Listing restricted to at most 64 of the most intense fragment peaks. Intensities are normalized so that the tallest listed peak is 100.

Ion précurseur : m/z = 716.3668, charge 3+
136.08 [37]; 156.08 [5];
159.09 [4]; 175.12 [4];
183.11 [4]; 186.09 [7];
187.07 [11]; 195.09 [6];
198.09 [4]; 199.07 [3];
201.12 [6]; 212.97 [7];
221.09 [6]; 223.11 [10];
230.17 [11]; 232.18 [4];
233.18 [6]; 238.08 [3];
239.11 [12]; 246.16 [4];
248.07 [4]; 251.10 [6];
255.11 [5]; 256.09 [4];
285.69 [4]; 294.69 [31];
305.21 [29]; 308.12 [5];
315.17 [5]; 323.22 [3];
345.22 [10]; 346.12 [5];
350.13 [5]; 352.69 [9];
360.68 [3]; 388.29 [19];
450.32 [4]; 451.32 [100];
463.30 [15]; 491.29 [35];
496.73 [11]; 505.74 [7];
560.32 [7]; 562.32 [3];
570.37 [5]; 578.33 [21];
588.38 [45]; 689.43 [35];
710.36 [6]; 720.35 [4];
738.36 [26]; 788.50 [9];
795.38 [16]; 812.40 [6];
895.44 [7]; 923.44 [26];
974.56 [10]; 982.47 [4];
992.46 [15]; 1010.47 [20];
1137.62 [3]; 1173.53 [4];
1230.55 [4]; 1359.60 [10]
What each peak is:
m/z 451.32: y1
m/z 588.38: y2
m/z 136.08: immonium Y
m/z 491.29: b1
m/z 689.43: y3
m/z 294.69: y2++
m/z 305.21: cleaved tag
m/z 738.36: b3
m/z 923.44: b5
m/z 578.33: b2
m/z 1010.47: b6
m/z 795.38: b4
m/z 992.46: b6-H2O
m/z 463.30: a1
m/z 239.11: TH internal
m/z 187.07: GE internal
m/z 223.11: SY-CO internal
m/z 345.22: y3++
m/z 1359.60: b9
m/z 974.56: y6
m/z 788.50: y4
m/z 186.09: GQ internal
m/z 895.44: a5
m/z 560.32: b2-H2O
m/z 251.10: SY internal
m/z 710.36: prec-H2O+++
m/z 201.12: VT internal
m/z 221.09: YG internal
m/z 570.37: y2-H2O
m/z 350.13: YGE internal
m/z 308.12: SYG internal
m/z 346.12: C(+57.02)GQ internal
m/z 248.07: SC(+57.02) internal
m/z 1230.55: b8
m/z 720.35: b3-H2O
m/z 982.47: a6
m/z 1173.53: b7
m/z 183.11: VT-H2O internal
m/z 159.09: immonium W
m/z 1137.62: y7
Candidate sequences:
  (+304.21)-WSC(+57.02)GQSYGEVTHK(+304.21) [99%]
Calculated mass: 2146.0763 Da; Bonds covered: 12 of 12; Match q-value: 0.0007; Precursor neutral mass: 2146.079 Da; Order not shown by the fragments: none

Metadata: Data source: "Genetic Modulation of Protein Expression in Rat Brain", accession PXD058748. Species sampled: Rattus norvegicus. Sample details: material: whole brain. The digestion used trypsin. The peptide ions were fragmented by HCD; the mass spectrometer was Orbitrap Fusion.